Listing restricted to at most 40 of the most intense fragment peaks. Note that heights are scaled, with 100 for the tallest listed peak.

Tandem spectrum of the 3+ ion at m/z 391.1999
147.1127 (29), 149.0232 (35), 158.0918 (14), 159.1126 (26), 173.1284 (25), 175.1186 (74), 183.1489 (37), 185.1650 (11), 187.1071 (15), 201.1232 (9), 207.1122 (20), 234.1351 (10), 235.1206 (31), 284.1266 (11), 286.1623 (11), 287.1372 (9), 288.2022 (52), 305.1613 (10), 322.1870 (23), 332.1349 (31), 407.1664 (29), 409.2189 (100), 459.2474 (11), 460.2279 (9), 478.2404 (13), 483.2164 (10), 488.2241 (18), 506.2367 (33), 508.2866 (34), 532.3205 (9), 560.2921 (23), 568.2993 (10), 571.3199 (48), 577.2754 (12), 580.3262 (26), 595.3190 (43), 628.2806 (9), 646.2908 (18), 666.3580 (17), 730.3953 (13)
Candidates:
#1 HPDGVASVSFR (prob. 99%)
Elemental formula: C51H78N16O16 | Calculated mass: 1170.5782 Da | Mass error: -0.3 ppm | Explained intensity: 56% | Cleavages seen: 8 of 10 | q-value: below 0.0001 | Protein's organism: Homo sapiens
Marked peaks:
147.1127 29 unassigned
149.0232 35 unassigned
158.0918 14 y1-NH3+
159.1126 26 internal-SV-CO
173.1284 25 unassigned
175.1186 74 y1+
183.1489 37 unassigned
185.1650 11 unassigned
187.1071 15 internal-SV
201.1232 9 unassigned
207.1122 20 unassigned
234.1351 10 unassigned
235.1206 31 b2+
284.1266 11 unassigned
286.1623 11 unassigned
287.1372 9 unassigned
288.2022 52 unassigned
305.1613 10 y2-NH3+
322.1870 23 y2+
332.1349 31 b3-H2O+
407.1664 29 b4+
409.2189 100 y3+
459.2474 11 unassigned
460.2279 9 unassigned
478.2404 13 a5+
483.2164 10 unassigned
488.2241 18 b5-H2O+
506.2367 33 b5+
508.2866 34 y4+
532.3205 9 unassigned
560.2921 23 unassigned
568.2993 10 unassigned
571.3199 48 unassigned
577.2754 12 b6+
580.3262 26 unassigned
595.3190 43 y5+
628.2806 9 unassigned
646.2908 18 b7-H2O+
666.3580 17 y6+
730.3953 13 unassigned

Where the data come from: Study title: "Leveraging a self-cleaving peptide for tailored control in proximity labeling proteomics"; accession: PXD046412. The specimen is from Homo sapiens. Experimental condition: material: cells; extract: streptavidin pull-down of biotinylated proteins. Enzyme: trypsin. Instrument = Q Exactive HF. Fragment peaks have been charge-reduced to 1+ wherever their charge could be determined.